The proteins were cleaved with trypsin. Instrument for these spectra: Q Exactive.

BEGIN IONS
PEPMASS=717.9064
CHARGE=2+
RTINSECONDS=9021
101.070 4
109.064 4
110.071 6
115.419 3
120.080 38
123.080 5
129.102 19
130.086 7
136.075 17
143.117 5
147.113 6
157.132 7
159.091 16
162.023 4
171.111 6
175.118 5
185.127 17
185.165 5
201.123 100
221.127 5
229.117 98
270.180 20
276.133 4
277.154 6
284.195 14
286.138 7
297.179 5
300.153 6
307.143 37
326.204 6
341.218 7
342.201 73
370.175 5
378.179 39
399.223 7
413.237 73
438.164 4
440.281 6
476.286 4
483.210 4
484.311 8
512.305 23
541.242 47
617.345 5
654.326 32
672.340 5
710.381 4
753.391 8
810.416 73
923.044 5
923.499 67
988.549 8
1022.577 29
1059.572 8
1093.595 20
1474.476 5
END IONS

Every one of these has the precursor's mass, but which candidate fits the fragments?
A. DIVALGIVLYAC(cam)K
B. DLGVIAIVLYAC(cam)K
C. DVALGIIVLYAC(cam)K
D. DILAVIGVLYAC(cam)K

DILAVIGVLYAC(cam)K, candidate D. Compare the matched b and y ions: 10 for A, 8 for B, 8 for C and 14 for D.

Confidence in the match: 0.99
Matched peaks:
129.102: y1-H2O
130.086: y1-NH3
136.075: Imm-Y
143.117: internal AV-CO
147.113: y1
157.132: internal LA-CO
171.111: internal AV
185.127: internal LA
201.123: a2
229.117: b2
270.180: internal VIG
277.154: internal LY
284.195: internal LAV
307.143: y2
341.218: internal AVIG
342.201: b3
378.179: y3
413.237: b4
484.311: a5
512.305: b5
541.242: y4
654.326: y5
753.391: y6
810.416: y7
923.499: y8
1022.577: y9
1093.595: y10